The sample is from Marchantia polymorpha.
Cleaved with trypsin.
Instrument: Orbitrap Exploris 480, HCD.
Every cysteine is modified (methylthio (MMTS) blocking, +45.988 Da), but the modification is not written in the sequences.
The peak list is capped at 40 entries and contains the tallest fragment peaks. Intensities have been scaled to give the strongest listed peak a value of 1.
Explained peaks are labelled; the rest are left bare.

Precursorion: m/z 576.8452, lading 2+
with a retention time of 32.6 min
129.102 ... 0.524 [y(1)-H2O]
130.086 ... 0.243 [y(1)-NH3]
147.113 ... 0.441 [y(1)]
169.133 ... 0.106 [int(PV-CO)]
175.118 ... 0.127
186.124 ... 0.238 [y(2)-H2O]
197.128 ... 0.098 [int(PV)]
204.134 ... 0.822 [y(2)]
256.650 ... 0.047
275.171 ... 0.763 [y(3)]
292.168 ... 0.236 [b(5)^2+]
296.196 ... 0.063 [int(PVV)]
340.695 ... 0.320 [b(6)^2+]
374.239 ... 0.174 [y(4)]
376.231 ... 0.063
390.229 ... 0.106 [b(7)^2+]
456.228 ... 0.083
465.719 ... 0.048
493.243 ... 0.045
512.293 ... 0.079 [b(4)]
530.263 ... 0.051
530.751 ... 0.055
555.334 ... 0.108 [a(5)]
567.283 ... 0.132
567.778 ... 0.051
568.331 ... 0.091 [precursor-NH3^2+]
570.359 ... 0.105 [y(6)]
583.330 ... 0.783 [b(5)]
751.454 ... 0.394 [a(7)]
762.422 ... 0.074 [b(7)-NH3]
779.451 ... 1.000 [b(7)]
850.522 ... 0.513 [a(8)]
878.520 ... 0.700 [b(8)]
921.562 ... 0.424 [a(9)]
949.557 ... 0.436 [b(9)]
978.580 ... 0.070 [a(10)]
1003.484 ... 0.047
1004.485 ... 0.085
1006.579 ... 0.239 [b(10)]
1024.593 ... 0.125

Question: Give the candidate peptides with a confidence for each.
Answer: RNQLAPVVAGK
Reliability: 99%

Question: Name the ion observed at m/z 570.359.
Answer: The peak at m/z 570.359 is y(6): the last 6 residues (PVVAGK), charge 1+.

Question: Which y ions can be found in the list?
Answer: y1, y2, y3, y4 and y6.

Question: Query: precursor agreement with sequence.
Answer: Calculated m/z: 576.8460; error: -1.4 ppm.